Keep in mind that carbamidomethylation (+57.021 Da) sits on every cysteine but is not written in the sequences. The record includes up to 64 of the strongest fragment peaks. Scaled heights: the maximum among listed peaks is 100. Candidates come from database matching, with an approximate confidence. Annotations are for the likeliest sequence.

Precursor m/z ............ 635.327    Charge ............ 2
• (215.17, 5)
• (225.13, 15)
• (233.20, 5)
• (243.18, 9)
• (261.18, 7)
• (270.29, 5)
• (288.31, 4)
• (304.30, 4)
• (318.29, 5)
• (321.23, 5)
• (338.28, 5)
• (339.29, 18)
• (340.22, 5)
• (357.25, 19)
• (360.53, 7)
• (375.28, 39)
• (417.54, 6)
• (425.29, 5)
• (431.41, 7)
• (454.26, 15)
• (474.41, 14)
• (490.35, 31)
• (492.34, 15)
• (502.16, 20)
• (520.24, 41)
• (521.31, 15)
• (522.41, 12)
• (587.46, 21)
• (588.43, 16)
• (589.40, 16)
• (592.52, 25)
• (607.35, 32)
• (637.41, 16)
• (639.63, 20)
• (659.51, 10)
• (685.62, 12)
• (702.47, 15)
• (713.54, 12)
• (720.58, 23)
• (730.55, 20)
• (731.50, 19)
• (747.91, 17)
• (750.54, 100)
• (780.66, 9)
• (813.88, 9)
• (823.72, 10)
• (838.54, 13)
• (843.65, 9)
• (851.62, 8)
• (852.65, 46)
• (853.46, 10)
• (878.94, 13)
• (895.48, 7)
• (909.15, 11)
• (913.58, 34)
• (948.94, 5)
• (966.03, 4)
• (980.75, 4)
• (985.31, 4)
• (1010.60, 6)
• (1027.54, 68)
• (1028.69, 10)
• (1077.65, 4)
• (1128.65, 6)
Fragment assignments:
750.54,y6
1027.54,y8
520.24,b4
375.28,y3
913.58,y7
490.35,y4
357.25,b3
339.29,b3-H2O
637.41,y5
521.31,b4 13C
492.34,a4
225.13,b2-H2O
1028.69,y8 13C
243.18,b2
895.48,b7
1010.60,y8-NH3
1128.65,y9
270.29,y2-H2O
215.17,a2
288.31,y2
1077.65,b9-H2O
Peptide: [Acetyl]-VTNYIFDSLR
Assignment confidence: 0.90
Next best: nothing close
PTMs: acetylation on the N-terminus | Elemental formula: C58H88N14O18 | Monoisotopic mass: 1268.6401 Da | Explained intensity: 46% | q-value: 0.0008 | Protein: TBC1 domain family member 15 (TBC1D15, Q8TC07) | Location: 253-262 | Species: Homo sapiens

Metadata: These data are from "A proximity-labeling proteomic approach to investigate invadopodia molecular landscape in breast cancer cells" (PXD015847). Sample: Homo sapiens. The sample: strain: MDA-MB-231; material: cells; extract: avidin pulldown of biotinylated proteins. Peptides were generated by digestion with trypsin. Instrument = LTQ Orbitrap Velos. Expect fragment mass errors of up to 0.5 m/z.